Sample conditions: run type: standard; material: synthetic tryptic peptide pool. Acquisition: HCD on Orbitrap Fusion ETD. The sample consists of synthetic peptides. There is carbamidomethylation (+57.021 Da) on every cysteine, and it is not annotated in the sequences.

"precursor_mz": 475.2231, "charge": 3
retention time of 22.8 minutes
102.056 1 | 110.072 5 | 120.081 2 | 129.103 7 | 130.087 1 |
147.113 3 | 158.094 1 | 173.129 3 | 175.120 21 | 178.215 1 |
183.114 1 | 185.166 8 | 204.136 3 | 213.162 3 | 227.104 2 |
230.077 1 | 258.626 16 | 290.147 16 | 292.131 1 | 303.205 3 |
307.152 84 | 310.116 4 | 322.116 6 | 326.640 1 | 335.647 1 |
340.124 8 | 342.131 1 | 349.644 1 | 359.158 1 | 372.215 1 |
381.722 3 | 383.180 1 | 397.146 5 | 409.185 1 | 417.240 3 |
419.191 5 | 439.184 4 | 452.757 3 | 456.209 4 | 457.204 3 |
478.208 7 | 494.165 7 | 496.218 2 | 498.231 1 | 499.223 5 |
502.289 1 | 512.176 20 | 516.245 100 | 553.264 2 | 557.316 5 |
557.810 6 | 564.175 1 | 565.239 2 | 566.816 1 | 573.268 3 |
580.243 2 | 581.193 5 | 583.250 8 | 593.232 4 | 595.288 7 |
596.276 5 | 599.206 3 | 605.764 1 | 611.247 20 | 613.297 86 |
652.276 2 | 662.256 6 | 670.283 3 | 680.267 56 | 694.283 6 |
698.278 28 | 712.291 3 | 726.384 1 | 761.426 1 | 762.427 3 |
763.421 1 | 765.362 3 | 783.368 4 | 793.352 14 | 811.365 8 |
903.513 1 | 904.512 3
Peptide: SDHGDVSLPPEDR, 99%
Modified residues: none
Observed mass: 1422.647 Da
Stretches of unproven order: S1-H3
Explained peaks: immonium E 102.056 | immonium H 110.072 | y1-NH3+ 158.094 | y1+ 175.120 | internal-PE 227.104 | y4++ 258.626 | y2+ 290.147 | y5++ 307.152 | internal-DHG 310.116 | b3-H2O+ 322.116 | b3+ 340.124 | internal-PED 342.131 | b7++ 349.644 | internal-GDVS 359.158 | b4+ 397.146 | internal-HGDV 409.185 | y3+ 419.191 | internal-PPED 439.184 | b5-H2O+ 494.165 | y4-H2O+ 498.231 | y4-NH3+ 499.223 | b5+ 512.176 | y4+ 516.245 | a6+ 583.250 | b6-H2O+ 593.232 | y5-H2O+ 595.288 | y5-NH3+ 596.276 | b6+ 611.247 | y5+ 613.297 | a7+ 670.283 | b7-H2O+ 680.267 | b7+ 698.278 | y6+ 726.384 | a8+ 783.368 | b8-H2O+ 793.352 | b8+ 811.365